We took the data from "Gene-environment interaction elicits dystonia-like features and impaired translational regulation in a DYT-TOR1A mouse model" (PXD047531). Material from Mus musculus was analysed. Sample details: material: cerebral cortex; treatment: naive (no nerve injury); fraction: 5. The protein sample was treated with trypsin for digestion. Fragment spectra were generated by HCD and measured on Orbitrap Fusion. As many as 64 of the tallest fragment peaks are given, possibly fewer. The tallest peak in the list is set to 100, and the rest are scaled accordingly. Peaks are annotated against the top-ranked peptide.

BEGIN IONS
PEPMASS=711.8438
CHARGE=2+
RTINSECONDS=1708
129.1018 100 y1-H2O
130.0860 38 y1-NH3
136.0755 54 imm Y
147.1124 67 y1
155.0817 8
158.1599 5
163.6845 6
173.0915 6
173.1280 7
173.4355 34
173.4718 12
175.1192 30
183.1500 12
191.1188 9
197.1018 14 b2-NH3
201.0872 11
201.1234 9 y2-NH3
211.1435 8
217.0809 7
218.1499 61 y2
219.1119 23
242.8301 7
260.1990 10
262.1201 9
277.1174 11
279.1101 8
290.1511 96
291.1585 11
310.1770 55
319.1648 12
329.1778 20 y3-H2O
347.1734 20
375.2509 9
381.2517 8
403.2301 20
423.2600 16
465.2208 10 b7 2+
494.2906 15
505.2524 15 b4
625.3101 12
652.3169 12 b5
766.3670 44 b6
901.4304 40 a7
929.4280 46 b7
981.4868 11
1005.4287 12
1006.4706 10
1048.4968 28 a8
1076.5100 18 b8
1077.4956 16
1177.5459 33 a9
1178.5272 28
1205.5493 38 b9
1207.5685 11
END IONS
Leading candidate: GRYQFNYFEAK 0.99
PTMs: none
Error: +0.2 ppm
Share of listed intensity explained: 52%
Cleavages seen: 7 of 10
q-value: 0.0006
Source protein: Hyaluronan and proteoglycan link protein 2 (Hapln2, Q9ESM3)
Organism: Mus musculus
Neutral mass: 1421.673 Da
Residues whose order the peaks leave open: G1-Q4